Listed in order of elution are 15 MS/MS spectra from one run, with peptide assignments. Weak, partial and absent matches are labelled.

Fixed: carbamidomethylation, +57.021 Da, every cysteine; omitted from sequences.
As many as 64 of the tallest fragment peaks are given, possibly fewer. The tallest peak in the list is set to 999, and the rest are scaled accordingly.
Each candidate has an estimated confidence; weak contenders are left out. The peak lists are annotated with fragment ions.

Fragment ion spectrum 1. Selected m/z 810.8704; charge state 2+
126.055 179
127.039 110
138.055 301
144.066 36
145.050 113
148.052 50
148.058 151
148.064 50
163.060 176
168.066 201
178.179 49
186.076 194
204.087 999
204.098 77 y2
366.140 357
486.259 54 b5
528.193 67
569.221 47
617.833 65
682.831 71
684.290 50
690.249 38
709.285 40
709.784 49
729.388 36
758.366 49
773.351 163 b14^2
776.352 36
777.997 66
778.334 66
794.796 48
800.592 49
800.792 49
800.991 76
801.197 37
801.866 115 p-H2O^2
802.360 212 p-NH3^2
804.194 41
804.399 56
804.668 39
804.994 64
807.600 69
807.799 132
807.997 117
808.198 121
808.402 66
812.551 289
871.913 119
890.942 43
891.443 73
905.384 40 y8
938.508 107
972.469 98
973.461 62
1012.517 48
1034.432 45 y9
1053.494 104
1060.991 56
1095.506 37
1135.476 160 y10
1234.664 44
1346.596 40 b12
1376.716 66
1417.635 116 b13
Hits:
* VTEGVTEEEDKEAQG, 95%
Modifications: none
Mass error: +6.2 ppm
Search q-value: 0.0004
Neutral mass: 1619.726 Da

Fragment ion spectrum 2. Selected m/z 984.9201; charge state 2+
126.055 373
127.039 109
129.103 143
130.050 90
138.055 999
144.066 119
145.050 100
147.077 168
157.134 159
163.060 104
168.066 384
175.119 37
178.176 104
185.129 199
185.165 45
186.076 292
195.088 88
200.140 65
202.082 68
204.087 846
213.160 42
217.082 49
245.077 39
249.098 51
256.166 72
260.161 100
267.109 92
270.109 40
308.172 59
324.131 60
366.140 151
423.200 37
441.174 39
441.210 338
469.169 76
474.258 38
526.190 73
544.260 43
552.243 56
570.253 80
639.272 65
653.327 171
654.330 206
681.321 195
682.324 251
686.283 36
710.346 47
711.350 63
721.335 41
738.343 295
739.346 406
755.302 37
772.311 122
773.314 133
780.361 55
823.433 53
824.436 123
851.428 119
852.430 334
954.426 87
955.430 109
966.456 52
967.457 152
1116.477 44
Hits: no confident match
Neutral mass: 1967.826 Da

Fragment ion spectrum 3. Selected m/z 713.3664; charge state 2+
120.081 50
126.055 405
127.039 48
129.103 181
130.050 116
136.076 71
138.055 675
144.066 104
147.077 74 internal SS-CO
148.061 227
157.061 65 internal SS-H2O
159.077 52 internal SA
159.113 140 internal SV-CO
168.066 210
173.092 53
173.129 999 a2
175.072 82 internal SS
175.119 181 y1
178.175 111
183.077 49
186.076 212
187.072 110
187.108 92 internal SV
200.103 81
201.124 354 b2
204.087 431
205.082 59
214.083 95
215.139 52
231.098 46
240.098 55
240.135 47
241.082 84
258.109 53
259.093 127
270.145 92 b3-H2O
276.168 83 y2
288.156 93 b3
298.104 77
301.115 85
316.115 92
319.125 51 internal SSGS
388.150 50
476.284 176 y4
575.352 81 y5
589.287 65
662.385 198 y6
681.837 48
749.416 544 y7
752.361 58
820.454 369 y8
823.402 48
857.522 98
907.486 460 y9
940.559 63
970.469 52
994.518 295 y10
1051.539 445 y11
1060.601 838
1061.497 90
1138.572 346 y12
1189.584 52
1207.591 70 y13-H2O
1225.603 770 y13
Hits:
* SISSGSSASSVTVTR, 99%
Modifications: none
Mass error: +5.3 ppm
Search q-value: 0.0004
Neutral mass: 1424.718 Da

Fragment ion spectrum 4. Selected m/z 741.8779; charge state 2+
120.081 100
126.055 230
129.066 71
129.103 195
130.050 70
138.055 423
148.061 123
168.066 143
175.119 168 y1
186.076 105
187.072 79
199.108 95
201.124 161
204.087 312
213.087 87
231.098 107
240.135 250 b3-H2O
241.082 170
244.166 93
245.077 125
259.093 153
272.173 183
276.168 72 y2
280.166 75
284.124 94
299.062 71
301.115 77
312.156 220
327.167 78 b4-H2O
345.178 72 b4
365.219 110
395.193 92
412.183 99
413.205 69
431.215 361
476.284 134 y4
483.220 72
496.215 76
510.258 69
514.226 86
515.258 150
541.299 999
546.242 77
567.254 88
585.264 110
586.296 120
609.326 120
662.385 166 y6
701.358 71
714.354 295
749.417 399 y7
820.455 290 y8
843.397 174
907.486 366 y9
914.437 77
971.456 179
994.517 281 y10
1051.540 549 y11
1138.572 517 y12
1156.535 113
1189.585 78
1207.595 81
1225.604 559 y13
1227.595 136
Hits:
* GSISSGSSASSVTVTR, 99%
Modifications: none
Mass error: +6.1 ppm
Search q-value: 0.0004
Neutral mass: 1481.741 Da

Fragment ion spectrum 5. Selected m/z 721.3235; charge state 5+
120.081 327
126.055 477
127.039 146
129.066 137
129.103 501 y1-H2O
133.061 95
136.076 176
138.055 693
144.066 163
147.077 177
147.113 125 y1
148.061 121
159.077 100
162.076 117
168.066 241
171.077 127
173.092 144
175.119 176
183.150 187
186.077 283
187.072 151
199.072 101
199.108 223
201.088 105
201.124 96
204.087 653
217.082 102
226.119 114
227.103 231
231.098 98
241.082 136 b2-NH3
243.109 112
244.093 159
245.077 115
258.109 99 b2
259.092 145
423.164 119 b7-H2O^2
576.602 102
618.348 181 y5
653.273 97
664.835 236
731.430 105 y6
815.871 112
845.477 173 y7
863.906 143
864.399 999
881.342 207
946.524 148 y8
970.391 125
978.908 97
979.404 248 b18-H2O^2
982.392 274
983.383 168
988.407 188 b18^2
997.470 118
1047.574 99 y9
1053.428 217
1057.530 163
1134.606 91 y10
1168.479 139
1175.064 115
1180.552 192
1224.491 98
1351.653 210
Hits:
* EQHQ(+0.98)HSDLDSNQ(+0.98)THSAGTMTSSSSTTNIDDLKK, 15%
* EQHQHSDLDSN(+0.98)Q(+0.98)THSAGTMTSSSSTTNIDDLKK, 15%
* EQHQ(+0.98)HSDLDSN(+0.98)QTHSAGTMTSSSSTTNIDDLKK, 15%
* EQ(+0.98)HQHSDLDSNQ(+0.98)THSAGTMTSSSSTTNIDDLKK, 10%
* anything else, 45%
Neutral mass: 3601.581 Da

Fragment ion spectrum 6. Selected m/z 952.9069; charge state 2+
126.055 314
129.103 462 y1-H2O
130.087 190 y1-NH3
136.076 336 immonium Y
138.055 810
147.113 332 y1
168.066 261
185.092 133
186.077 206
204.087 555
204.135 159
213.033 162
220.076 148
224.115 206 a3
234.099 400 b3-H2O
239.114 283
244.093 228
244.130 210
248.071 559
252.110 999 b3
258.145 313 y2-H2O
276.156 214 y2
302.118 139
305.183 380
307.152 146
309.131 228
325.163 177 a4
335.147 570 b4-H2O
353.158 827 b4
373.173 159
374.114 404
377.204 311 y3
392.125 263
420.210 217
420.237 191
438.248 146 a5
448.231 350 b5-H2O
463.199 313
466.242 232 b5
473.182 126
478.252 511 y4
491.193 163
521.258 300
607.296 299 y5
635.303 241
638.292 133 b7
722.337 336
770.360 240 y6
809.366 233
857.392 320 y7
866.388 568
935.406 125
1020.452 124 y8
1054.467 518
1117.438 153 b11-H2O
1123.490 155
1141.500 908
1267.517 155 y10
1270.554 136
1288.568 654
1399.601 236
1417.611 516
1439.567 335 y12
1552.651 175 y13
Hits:
* GGHTLGDCSYSYETTEK, 99%
Modifications: only the fixed ones
Mass error: +5.2 ppm
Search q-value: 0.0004
Neutral mass: 1903.799 Da

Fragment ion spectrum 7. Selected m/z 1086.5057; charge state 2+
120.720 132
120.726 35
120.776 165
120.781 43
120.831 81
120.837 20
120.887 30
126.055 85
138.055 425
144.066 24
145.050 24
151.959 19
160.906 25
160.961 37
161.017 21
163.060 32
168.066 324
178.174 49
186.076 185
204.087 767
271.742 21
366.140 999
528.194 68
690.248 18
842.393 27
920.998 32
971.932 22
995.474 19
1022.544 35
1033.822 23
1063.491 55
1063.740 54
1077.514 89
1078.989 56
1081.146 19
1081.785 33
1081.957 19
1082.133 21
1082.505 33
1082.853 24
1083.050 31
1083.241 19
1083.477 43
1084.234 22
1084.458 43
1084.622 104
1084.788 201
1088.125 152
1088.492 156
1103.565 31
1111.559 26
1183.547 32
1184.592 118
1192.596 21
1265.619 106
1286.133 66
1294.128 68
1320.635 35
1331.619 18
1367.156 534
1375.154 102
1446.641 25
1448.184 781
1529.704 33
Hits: unknown
Neutral mass: 2170.997 Da

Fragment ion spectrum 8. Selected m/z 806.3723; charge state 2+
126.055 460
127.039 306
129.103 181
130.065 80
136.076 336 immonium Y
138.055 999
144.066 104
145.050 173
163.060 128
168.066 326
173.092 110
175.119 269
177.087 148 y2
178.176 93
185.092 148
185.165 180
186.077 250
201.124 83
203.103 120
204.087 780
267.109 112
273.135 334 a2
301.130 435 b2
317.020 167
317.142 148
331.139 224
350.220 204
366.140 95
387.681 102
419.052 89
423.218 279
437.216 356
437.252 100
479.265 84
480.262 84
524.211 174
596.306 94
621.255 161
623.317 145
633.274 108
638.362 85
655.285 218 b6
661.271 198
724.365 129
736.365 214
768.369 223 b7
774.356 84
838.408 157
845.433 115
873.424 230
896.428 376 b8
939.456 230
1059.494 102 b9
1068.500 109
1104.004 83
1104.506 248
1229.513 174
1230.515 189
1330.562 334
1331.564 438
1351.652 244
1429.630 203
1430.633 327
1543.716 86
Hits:
* HYPEAGIQYSSTTTG, 85%
* anything else, 15%
Modifications: none
Mass error: +5.4 ppm
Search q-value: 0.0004
Neutral mass: 1610.730 Da

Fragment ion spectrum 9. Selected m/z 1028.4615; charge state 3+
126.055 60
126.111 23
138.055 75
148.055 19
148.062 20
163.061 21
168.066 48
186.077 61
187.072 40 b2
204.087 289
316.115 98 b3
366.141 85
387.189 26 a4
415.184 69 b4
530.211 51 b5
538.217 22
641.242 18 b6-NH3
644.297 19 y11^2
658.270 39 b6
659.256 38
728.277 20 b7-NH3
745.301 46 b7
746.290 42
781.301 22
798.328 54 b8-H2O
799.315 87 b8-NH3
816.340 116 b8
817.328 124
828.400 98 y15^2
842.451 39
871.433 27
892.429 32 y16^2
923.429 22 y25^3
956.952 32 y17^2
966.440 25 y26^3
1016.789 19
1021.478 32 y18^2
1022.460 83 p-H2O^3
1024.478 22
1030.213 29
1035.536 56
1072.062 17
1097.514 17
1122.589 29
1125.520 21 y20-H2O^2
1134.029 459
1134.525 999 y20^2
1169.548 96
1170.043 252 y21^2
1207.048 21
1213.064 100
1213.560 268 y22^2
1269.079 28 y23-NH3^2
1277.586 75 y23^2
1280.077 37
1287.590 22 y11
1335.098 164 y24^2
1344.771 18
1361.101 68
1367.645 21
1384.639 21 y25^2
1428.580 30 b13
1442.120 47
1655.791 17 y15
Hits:
* GEEVDQSAPEQ(+0.98)EQPATVSHEEEQ(+0.98)ASTIR, 85%
* anything else, 15%
Modifications: deamidation on Q11 and deamidation on Q23
Mass error: +4.5 ppm
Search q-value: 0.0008
Neutral mass: 3082.363 Da

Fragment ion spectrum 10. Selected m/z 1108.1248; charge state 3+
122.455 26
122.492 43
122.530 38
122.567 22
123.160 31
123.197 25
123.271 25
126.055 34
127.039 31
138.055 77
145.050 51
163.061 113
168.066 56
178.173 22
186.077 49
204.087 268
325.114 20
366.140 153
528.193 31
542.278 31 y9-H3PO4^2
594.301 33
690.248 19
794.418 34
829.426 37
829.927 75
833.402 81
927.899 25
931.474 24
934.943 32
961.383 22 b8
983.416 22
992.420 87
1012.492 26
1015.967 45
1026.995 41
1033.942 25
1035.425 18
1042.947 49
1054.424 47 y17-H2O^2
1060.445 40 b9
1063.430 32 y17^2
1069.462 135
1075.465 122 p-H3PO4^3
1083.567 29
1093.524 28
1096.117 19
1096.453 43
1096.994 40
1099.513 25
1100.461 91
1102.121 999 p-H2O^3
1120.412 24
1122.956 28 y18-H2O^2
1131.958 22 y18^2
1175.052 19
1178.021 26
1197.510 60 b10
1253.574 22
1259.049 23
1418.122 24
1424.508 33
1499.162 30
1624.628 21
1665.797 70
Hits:
* AELEEMEEVHPSDEEEEETKAES(+79.97)FYQK, 35%
* AELEEMEEVHPSDEEEEET(+79.97)KAESFYQK, 15%
* anything else, 50%
Neutral mass: 3321.353 Da

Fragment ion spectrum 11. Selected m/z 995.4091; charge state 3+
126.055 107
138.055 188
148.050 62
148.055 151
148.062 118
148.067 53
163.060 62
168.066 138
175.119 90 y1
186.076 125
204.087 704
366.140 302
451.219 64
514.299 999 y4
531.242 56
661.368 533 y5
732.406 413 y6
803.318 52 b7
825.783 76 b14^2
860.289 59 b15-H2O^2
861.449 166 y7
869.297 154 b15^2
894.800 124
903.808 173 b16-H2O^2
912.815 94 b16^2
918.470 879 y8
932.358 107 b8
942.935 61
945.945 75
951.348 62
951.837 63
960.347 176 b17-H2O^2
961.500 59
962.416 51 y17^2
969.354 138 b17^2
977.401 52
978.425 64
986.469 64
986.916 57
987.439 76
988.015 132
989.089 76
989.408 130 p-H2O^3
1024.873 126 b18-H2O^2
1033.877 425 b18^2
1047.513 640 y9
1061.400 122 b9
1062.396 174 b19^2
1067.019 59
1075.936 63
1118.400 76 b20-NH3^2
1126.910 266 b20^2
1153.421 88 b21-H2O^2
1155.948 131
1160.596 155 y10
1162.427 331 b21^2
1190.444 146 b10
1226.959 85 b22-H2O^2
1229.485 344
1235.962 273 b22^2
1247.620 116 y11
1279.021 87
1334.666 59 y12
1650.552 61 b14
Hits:
* ADDSREEEEEN(+0.98)DDDSSLEGEAFPLER, 90%
Modifications: deamidation on N11
Mass error: +3.1 ppm
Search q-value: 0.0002
Neutral mass: 2983.205 Da

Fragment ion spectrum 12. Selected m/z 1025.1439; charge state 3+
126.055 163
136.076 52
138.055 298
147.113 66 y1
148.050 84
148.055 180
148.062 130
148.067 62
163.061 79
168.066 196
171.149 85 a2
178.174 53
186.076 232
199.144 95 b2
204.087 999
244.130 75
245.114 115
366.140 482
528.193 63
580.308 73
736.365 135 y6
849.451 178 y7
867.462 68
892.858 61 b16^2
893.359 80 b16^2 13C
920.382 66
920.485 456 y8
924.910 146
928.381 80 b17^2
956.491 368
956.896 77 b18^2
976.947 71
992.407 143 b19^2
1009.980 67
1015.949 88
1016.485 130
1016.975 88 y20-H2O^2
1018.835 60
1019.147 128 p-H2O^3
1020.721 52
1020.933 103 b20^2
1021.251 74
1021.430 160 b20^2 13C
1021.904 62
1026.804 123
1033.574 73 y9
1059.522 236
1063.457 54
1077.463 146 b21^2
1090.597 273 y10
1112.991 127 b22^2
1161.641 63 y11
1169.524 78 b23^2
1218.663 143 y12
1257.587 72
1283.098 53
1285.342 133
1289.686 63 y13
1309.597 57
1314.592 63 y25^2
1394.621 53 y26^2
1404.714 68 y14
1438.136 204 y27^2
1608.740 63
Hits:
* VVSCDFNSNSHSSTFDAGAGIALNDNFVK, 90%
Modifications: only the fixed ones
Mass error: +7.0 ppm
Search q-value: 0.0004
Neutral mass: 3072.410 Da

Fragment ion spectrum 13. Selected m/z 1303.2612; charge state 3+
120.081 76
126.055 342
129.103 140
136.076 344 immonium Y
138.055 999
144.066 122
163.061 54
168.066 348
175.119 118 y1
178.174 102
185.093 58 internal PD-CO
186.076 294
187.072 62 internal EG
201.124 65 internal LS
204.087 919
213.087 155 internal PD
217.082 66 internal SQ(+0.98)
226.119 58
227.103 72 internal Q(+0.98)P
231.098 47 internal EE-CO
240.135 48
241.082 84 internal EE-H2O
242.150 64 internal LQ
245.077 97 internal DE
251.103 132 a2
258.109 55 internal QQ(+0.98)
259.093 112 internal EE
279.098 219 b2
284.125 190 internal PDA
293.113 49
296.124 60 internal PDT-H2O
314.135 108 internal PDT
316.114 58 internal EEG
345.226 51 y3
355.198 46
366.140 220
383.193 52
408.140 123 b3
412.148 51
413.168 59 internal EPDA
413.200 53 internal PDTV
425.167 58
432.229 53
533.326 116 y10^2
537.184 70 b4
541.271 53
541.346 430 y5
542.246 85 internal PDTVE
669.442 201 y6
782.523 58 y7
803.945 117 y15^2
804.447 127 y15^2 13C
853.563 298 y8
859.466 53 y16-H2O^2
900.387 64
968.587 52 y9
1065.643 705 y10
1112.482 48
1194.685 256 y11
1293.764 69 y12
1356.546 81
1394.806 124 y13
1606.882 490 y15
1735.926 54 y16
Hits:
* YDEEGGGEEDQDYDLSQ(+0.98)LQQ(+0.98)PDTVEPDAIKPVGIR, 20%
* YDEEGGGEEDQ(+0.98)DYDLSQLQQ(+0.98)PDTVEPDAIKPVGIR, 20%
* YDEEGGGEEDQDYDLSQLQ(+0.98)Q(+0.98)PDTVEPDAIKPVGIR, 20%
* YDEEGGGEEDQDYDLSQLQQ(+0.98)PDTVEPDAIKPVGIR with an M+1 precursor, 15%
* anything else, 25%
Neutral mass: 3906.762 Da

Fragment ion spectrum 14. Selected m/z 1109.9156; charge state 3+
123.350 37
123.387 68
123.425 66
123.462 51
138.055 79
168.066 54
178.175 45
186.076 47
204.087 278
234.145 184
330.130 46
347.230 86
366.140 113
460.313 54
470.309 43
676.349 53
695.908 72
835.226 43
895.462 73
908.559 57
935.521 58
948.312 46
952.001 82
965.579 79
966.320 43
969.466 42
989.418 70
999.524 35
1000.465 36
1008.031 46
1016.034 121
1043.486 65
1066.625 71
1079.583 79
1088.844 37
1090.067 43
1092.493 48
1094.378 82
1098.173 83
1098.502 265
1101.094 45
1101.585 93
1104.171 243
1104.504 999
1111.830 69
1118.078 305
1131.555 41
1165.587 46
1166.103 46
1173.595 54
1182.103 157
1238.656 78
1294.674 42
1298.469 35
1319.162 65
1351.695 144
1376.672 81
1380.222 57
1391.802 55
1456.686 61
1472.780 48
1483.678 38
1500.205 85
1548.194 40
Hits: unidentified
Neutral mass: 3326.725 Da

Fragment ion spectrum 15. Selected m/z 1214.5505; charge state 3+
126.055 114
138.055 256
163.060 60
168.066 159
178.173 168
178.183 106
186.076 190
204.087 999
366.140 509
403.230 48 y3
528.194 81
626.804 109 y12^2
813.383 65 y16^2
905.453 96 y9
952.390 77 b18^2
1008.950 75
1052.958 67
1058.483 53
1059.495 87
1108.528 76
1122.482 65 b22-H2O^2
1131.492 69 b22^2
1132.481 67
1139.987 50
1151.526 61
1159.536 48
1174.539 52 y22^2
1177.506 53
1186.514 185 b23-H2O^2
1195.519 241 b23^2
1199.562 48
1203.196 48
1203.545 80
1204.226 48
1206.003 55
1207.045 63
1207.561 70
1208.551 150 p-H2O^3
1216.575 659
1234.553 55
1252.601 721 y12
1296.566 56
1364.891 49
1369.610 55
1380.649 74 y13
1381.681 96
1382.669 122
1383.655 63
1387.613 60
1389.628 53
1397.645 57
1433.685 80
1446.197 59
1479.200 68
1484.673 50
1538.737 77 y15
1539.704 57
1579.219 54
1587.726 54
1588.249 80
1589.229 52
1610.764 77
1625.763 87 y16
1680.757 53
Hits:
* SDGDTDSVSTMVVHDVEEISGTQPSYGGGTMVVQ(+0.98)R, 55%
* anything else, 45%
Neutral mass: 3640.630 Da

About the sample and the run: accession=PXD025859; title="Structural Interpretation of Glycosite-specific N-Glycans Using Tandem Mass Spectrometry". Conditions of this sample: organism: Mus musculus; material: brain; treatment: sialidase. Cleavage enzyme: trypsin. Spectra from Orbitrap Fusion Lumos, fragmentation method HCD.